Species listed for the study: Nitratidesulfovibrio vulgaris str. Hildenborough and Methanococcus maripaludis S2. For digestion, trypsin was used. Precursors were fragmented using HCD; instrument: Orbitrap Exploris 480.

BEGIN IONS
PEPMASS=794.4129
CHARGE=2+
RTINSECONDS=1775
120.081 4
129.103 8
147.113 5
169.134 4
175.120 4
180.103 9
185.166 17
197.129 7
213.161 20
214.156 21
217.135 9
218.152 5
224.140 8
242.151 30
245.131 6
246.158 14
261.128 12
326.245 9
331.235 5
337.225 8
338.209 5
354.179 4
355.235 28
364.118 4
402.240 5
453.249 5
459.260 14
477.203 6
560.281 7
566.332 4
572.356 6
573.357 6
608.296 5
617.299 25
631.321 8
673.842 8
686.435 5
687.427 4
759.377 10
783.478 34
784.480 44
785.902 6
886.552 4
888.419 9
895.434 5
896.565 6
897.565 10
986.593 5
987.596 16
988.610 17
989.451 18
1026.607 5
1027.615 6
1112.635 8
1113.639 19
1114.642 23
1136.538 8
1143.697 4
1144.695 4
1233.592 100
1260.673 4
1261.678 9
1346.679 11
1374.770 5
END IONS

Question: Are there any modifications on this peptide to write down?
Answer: The answer is no.

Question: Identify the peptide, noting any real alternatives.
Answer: QLLPFTEQAAQDAR
Confidence in the match: 99%

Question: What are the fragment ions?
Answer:
175.120	y1
246.158	y2
560.281	y5
631.321	y6
759.377	y7
888.419	y8
1136.538	y10
1233.592	y11
617.299	y11^2
1346.679	y12
673.842	y12^2
242.151	b2
355.235	b3
608.296	y11-18^2
224.140	b2-18
337.225	b3-18
338.209	b3-17
214.156	a2
785.902	precursor-17^2
217.135	internal PF-28
245.131	internal PF
459.260	internal LPFT
120.081	imm. F
Further peaks fit a co-eluting peptide: VILM[+15.9949]SEIPANAVLAK, charge 2, m/z 792.96; its peaks: y1 147.113, b2 213.161, y2 218.152, b3 326.245, y3 331.235, y8 783.478, y9 896.565, y11 1112.635